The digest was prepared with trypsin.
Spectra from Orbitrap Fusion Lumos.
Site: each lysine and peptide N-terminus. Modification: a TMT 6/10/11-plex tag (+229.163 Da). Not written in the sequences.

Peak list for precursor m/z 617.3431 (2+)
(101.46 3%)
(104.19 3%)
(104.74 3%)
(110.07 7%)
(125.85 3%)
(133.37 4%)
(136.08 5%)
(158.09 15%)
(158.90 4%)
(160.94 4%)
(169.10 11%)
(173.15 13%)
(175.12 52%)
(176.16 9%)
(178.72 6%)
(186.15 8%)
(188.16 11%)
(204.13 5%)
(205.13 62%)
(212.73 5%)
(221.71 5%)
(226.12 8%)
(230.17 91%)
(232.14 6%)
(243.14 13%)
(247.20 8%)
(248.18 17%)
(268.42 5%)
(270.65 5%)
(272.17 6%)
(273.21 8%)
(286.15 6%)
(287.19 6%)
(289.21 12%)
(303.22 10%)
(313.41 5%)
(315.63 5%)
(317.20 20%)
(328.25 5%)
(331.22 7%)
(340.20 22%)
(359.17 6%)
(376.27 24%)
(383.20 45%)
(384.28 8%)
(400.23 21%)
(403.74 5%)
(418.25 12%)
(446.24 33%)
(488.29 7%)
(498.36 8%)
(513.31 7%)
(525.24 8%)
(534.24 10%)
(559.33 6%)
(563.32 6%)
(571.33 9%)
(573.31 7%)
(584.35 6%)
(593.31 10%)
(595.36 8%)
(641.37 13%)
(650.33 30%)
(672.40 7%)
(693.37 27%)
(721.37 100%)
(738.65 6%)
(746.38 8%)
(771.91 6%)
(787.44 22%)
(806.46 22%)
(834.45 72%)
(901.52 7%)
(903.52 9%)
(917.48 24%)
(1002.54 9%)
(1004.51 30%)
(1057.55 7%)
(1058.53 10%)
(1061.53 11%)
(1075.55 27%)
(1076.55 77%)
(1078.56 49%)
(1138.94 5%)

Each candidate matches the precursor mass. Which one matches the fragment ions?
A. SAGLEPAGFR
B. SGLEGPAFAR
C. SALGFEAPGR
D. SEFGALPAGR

Candidate D, SEFGALPAGR. Compare the matched b and y ions: 3 for A, 3 for B, 7 for C and 14 for D.

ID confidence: firm, 99%
Ion assignments: 158.09 y1-NH3, 175.12 y1, 226.12 int(PAG), 230.17 cleaved tag, 232.14 y2, 286.15 y3-NH3, 289.21 a1, 317.20 b1, 383.20 y4-NH3, 400.23 y4, 418.25 a2, 446.24 b2, 513.31 y5, 584.35 y6, 593.31 b3, 641.37 y7, 650.33 b4, 693.37 a5, 721.37 b5, 806.46 a6, 834.45 b6, 917.48 y9, 1002.54 b8